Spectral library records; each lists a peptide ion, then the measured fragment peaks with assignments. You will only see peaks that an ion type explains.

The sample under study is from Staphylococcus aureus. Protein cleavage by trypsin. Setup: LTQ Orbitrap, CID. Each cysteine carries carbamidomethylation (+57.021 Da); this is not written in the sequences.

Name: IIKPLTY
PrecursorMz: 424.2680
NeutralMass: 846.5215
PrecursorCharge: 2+
mass	rel_int	Annotation
182.081	5.6	y1+
199.181	26.3	a2+
227.175	19.4	b2+
283.129	2.7	y2+
333.731	1.4	b6++
415.262	6.2	prec-H2O++
493.267	8.6	y4+
565.408	2.5	b5+
621.361	100.0	y5+
666.456	17.1	b6+
734.445	8.7	y6+
//
Posterior probability: 95%

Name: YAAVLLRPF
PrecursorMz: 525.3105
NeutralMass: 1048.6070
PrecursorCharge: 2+
mass	rel_int	Annotation
207.113	9.0	a2+
235.108	12.1	b2+
263.139	71.1	y2+
306.144	14.2	b3+
405.213	25.8	b4+
419.239	25.8	y3+
490.301	6.6	a5+
518.296	23.8	b5+
532.324	46.6	y4+
631.381	23.2	b6+
645.408	58.1	y5+
744.478	13.8	y6+
787.482	100.0	b7+
815.514	27.5	y7+
//
Posterior probability: 99%

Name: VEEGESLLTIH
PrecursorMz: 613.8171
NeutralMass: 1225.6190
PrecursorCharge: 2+
mass	rel_int	Annotation
201.123	10.6	a2+
229.118	18.7	b2+
358.162	7.8	b3+
370.209	41.3	y3+
483.293	30.5	y4+
544.225	11.4	b5+
596.375	17.2	y5+
604.812	41.5	prec-H2O++
683.409	37.2	y6+
744.343	22.2	b7+
812.455	7.5	y7+
839.415	8.0	b8-H2O+
857.427	33.1	b8+
869.474	38.6	y8+
998.516	100.0	y9+
//
Posterior probability: 99%

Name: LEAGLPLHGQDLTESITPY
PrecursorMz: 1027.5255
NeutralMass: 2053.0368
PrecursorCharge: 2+
mass	rel_int	Annotation
380.182	20.5	y3+
810.391	7.0	y7+
828.933	6.8	b16-H2O++
879.458	47.6	b17-H2O++
888.464	66.1	b17++
1016.554	6.9	b10+
1018.516	7.8	prec-H2O++
1131.578	9.1	b11+
1244.667	11.6	b12+
1345.708	7.4	b13+
1474.753	17.0	b14+
1561.787	8.3	b15+
1570.773	13.7	y14+
1656.866	8.3	b16-H2O+
1657.864	10.8	b16-H2O+ isotope
1674.870	67.6	b16+
1757.911	14.7	b17-H2O+
1775.920	100.0	b17+
//
Posterior probability: 99%